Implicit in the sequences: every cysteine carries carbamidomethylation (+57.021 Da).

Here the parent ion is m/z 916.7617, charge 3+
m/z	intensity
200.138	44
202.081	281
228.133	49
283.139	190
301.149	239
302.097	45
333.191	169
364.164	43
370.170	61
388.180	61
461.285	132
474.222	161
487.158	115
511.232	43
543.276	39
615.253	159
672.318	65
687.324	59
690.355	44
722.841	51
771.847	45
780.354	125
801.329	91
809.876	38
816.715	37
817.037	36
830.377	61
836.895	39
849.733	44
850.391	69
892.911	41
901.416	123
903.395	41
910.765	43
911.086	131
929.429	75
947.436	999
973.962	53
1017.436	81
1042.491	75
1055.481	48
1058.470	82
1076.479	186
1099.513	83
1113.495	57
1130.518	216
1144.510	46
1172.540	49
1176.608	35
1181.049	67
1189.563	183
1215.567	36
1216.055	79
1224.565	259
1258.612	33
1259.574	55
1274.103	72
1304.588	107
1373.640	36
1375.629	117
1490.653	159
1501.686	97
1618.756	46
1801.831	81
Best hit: NSVSYNHTNIKDADLEPCNDKWK
Posterior probability: 99%
PTMs: only the fixed ones; Elemental formula: C117H178N34O41S; Monoisotopic mass: 2747.2609 Da; Source protein: BCLAF1 and THRAP3 family member 3 (Bclaf3, A2AG58); Residues: 366-388; Measured neutral mass: 2747.263 Da
Fragment ions:
200.138	44	internal NI-CO
202.081	281	b2
228.133	49	internal NI
283.139	190	b3-H2O
301.149	239	b3
302.097	45	internal DAD
333.191	169	y2
364.164	43	none
370.170	61	b4-H2O
388.180	61	b4
461.285	132	y3
474.222	161	y7++
487.158	115	internal PCND
511.232	43	none
543.276	39	none
615.253	159	internal PCNDK
672.318	65	none
687.324	59	b12++
690.355	44	y5
722.841	51	b13++
771.847	45	b14-NH3++
780.354	125	b14++
801.329	91	internal PCNDKW
809.876	38	y13++
816.715	37	y20+++
817.037	36	y20+++ M+1
830.377	61	none
836.895	39	b15++
849.733	44	y21+++
850.391	69	y6
892.911	41	b16-NH3++
901.416	123	b16++
903.395	41	b8
910.765	43	none
911.086	131	precursor-NH3+++
929.429	75	y7-H2O
947.436	999	y7
973.962	53	y16++
1017.436	81	b9
1042.491	75	y17++
1055.481	48	none
1058.470	82	y8-H2O
1076.479	186	y8
1099.513	83	y18++
1113.495	57	b10-NH3
1130.518	216	b10
1144.510	46	none
1172.540	49	y9-NH3
1176.608	35	none
1181.049	67	y19++
1189.563	183	y9
1215.567	36	y20-H2O++
1216.055	79	y20-NH3++
1224.565	259	y20++
1258.612	33	b11
1259.574	55	none
1274.103	72	y21++
1304.588	107	y10
1373.640	36	b12
1375.629	117	y11
1490.653	159	y12
1501.686	97	none
1618.756	46	y13
1801.831	81	b16

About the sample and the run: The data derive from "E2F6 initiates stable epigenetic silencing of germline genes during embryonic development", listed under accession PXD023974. Source species: Mus musculus. Conditions of this sample: strain: E14TG2a embryonic stem cells; material: nuclear extract; genotype: control (no tagged E2F6); treatment: anti-HA immunoprecipitation. The instrument in this experiment was Q Exactive Plus.